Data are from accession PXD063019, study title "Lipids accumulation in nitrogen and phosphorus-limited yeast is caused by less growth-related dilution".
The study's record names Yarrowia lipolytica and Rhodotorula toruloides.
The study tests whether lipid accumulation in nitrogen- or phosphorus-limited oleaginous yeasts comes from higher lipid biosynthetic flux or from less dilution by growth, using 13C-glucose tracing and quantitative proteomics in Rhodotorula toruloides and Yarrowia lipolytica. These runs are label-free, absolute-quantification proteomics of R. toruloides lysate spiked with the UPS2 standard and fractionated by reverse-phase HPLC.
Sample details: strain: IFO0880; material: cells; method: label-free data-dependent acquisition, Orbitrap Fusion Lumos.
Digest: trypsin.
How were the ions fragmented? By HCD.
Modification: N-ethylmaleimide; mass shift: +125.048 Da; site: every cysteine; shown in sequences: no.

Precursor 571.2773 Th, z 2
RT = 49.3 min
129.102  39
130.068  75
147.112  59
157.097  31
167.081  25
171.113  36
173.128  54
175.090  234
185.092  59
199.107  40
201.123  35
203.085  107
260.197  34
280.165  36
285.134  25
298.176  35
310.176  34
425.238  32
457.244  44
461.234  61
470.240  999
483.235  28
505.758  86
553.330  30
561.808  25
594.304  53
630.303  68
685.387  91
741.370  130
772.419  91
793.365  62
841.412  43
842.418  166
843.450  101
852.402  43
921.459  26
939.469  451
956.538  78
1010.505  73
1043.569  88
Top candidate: MAPTFHFYK
Estimated confidence: very strong, 99%
Mods: none; Theoretical neutral mass: 1140.5426 Da; Error: -2.3 ppm; Explained intensity: 74%; Measured neutral mass: 1140.540 Da
Assignments: y7^2 (470.240), y7 (939.469), a2 (175.090), y6 (842.418), y5 (741.370), b2 (203.085), y8^2 (505.758), y8 (1010.505), int(PTFHF) (630.303), int(PTFHFY) (793.365), y7-H2O^2 (461.234), y1 (147.112), y4 (594.304), y3 (457.244), int(PT) (199.107), y1-H2O (129.102), int(PT-CO) (171.113), y2 (310.176), int(PTFH) (483.235), y7-H2O (921.459), int(FH) (285.134)